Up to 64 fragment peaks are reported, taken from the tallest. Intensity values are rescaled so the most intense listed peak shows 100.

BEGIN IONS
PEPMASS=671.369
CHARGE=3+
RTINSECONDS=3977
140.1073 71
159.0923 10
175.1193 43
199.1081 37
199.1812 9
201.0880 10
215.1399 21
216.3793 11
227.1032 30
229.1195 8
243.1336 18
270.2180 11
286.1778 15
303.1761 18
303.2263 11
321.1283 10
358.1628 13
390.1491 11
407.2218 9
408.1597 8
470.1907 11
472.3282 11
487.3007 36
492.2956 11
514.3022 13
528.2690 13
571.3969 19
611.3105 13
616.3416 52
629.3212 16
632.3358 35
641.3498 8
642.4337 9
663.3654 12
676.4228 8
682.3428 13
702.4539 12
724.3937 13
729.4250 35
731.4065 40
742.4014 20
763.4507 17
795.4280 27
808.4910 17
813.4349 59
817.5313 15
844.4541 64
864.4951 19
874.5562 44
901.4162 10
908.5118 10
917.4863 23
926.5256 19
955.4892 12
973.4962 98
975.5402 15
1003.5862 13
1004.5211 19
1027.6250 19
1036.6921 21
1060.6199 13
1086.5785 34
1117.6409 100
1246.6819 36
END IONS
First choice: TK[+56.0262]LDDLALLEDLEK[+56.0262]QR, 90%
Modifications: propionylation on K2 and propionylation on K14; Calculated mass: 2011.0837 Da; Explained intensity: 42%; Observed mass: 2011.085 Da
Fragment matches:
175.1193: y1
286.1778: b2
303.1761: y2
358.1628: int. LED
407.2218: b7^2
487.3007: y3
528.2690: int. K[+56.0262]LDD
611.3105: b5-H2O
616.3416: y4
629.3212: b5
724.3937: b6-H2O
729.4250: y5
742.4014: b6
795.4280: b7-H2O
813.4349: b7
844.4541: y6
908.5118: b8-H2O
926.5256: b8
955.4892: y7-H2O
973.4962: y7
1086.5785: y8

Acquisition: The sample is from Homo sapiens. Conditions of this sample: strain: U2OS; material: cells (histone gel bands from total extract). Digestion enzyme: trypsin. Instrument: Q Exactive HF; fragmentation: HCD.